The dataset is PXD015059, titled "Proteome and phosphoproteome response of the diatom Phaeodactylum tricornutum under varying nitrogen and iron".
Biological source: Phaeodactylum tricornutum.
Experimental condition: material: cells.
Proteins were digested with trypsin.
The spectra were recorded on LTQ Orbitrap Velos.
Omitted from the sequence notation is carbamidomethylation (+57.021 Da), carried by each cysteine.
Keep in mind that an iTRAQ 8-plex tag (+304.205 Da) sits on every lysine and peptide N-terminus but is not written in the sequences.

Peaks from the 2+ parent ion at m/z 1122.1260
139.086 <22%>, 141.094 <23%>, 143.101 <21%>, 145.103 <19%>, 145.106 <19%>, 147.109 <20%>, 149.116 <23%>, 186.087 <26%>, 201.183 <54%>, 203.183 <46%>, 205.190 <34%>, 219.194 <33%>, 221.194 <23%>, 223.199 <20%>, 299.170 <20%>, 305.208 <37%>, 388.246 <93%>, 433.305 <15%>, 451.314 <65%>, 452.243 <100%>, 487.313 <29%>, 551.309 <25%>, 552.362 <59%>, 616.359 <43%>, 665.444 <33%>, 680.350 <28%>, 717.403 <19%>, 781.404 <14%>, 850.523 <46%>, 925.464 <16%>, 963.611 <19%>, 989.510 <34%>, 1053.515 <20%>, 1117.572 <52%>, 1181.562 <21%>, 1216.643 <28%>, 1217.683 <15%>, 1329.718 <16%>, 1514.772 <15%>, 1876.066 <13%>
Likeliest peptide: M(+15.99)VETSGQQVLGQITK [confident, 99%]
Chemical formula: C82[13C]14H167N25[15N]2O31S
Calculated mass: 2242.2452 Da
Share of listed intensity explained: 59%
Backbone bonds with an ion: 12 of 14
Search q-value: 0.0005
Organism: Phaeodactylum tricornutum
Neutral mass: 2242.237 Da
Residues the ladder does not order: S5-G6, G11-Q12
What each peak is: y1 = 451.314, y2 = 552.362, y3 = 665.444, y5 = 850.523, y6 = 963.611, b1 = 452.243, b2 = 551.309, b3 = 680.350, b4 = 781.404, b6 = 925.464, b7 = 1053.515, b8 = 1181.562, y1-H2O = 433.305, b2-CH4SO = 487.313, b3-CH4SO = 616.359, b4-CH4SO = 717.403, b7-CH4SO = 989.510, b8-CH4SO = 1117.572, b9-CH4SO = 1216.643, b10-CH4SO = 1329.718, LGQ internal = 299.170, intact tag = 305.208